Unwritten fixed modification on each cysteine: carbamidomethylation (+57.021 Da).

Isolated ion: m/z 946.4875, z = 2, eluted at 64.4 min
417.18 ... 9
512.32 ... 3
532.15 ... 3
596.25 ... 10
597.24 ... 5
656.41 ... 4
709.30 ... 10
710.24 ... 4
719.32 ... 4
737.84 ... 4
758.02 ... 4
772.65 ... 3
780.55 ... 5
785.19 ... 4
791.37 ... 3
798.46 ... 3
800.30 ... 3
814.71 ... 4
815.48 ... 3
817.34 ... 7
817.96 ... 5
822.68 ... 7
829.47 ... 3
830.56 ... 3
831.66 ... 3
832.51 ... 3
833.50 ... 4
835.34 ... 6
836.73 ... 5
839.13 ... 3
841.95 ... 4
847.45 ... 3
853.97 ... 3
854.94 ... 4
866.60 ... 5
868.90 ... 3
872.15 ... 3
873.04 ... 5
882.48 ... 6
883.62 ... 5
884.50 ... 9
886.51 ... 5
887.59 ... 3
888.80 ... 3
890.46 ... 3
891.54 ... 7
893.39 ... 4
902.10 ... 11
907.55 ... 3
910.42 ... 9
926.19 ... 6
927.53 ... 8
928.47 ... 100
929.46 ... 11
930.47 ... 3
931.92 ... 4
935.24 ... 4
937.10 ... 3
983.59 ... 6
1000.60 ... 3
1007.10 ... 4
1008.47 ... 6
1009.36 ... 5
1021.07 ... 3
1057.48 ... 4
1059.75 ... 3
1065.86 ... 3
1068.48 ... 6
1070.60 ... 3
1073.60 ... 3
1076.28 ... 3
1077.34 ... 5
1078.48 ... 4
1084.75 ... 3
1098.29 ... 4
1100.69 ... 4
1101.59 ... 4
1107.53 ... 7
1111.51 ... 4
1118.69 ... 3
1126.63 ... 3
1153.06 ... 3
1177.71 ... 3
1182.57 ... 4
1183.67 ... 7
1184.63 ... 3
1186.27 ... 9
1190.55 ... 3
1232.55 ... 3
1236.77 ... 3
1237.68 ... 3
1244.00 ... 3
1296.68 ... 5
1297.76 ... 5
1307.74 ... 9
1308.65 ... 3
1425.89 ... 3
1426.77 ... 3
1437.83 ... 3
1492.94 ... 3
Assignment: DVASLVAEVDALLEYER [secure, 99%]
PTMs: none | Molecular formula: C83H134N20O30 | Precursor error: +1.6 ppm | Bonds covered: 8 of 16 | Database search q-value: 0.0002 | Source protein: Uncharacterized protein (CHLRE_10g452450v5, A0A2K3DB95) | Protein positions: 365-381 | Neutral mass: 1890.960 Da | Residues whose order the peaks leave open: D1-V6, E14-R17
Labelled peaks: 596.25 -> y4, 597.24 -> y4 isotope, 656.41 -> b7, 709.30 -> y5, 710.24 -> y5 isotope, 884.50 -> b9, 893.39 -> y7, 1008.47 -> y8, 1070.60 -> b11, 1107.53 -> y9, 1183.67 -> b12, 1184.63 -> b12 isotope, 1296.68 -> b13, 1297.76 -> b13 isotope, 1307.74 -> y11, 1308.65 -> y11 isotope

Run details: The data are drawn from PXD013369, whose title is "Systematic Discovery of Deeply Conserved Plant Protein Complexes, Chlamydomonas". Sample from Chlamydomonas reinhardtii. Recorded for this sample: run type: fraction series; material: whole cells; fraction: 50. Proteolysis: trypsin. Peptide fragmentation: CID. MS2 resolution: low (0.5 m/z tolerance).